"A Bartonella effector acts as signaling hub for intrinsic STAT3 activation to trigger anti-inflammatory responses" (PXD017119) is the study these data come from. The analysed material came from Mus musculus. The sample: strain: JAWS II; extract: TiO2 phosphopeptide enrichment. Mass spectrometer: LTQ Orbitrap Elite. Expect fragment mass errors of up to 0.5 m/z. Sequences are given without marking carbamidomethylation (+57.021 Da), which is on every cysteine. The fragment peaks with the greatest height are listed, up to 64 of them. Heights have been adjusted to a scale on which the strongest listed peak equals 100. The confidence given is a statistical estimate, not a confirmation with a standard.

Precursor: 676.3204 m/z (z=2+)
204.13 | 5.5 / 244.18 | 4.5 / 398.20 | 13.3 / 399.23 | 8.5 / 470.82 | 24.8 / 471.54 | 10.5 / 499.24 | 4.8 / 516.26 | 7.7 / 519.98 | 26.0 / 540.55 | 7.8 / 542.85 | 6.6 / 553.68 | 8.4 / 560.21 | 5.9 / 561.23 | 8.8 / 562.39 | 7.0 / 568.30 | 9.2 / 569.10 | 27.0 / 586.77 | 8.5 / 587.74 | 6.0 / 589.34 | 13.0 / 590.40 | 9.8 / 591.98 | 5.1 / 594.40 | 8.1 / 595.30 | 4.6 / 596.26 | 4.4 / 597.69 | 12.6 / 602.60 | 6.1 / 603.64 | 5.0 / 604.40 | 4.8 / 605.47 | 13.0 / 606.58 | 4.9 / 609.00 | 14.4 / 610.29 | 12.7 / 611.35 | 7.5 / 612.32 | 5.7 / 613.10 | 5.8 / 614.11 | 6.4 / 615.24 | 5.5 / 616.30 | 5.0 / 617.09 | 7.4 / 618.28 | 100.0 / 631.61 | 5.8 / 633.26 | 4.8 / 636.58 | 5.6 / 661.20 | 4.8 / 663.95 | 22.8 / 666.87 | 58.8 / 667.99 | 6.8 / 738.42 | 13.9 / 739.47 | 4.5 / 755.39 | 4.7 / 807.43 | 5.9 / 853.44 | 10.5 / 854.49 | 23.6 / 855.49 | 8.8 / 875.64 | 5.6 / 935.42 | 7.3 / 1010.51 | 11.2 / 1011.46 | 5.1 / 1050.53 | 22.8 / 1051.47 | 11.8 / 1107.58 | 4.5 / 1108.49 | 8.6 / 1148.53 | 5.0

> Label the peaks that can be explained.
204.13  y2
614.11  y5
1108.49  y10
244.18  b2
568.30  b5
738.42  b7
1148.53  b10
516.26  y5-H3PO4
1010.51  y10-H3PO4
807.43  b8-H3PO4
935.42  b9-H3PO4
1050.53  b10-H3PO4
1107.58  b11-H3PO4
666.87  parent-H2O++
739.47  b7 isotope
1051.47  b10-H3PO4 isotope

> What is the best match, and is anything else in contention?
1. SRPLNAVS[Phospho]QDGK (0.99)